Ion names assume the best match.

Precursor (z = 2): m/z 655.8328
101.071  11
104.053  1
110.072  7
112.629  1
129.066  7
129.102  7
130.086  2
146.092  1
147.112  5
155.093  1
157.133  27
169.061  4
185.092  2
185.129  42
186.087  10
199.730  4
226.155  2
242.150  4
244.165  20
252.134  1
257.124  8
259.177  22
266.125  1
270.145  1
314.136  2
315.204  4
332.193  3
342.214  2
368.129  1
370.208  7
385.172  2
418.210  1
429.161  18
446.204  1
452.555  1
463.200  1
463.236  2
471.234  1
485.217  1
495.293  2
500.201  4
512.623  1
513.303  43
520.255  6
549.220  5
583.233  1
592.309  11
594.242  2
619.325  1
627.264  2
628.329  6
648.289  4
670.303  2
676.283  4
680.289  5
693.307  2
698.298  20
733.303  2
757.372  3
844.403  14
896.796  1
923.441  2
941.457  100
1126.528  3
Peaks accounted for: y1 = 147.112 | y2 = 244.165 | y3 = 315.204 | y5 = 513.303 | y6 = 628.329 | y7 = 757.372 | y8 = 844.403 | y9 = 941.457 | y9^2 = 471.234 | y11 = 1126.528 | b2 = 185.129 | b3 = 242.150 | b4 = 370.208 | y1-H2O = 129.102 | y1-NH3 = 130.086 | y2-H2O = 226.155 | y5-H2O = 495.293 | y9-H2O = 923.441 | a2 = 157.133 | a4 = 342.214 | internal-AG = 129.066 | internal-PS = 185.092 | internal-GQ = 186.087 | internal-PTA-H2O = 252.134 | internal-AGQ = 257.124 | internal-PTA = 270.145 | internal-PSE = 314.136 | internal-DPTA = 385.172 | internal-PSED = 429.161 | internal-PSEDPT = 627.264 | immonium Q = 101.071
Proposed peptides:
1. LAGQPSEDPTAPK	0.99
Precursor error: -0.3 ppm; Protein match: Sulfhydryl oxidase (A0A5K4FC78); Position in protein: 462-474; Protein's organism: Schistosoma mansoni; Precursor neutral mass: 1309.651 Da; Residues the ladder does not order: L1-A2, P9-T10

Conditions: The material is from Schistosoma mansoni. Sample details: material: esophageal fragment; time: adult, 45 days after mouse infection. Digested with trypsin.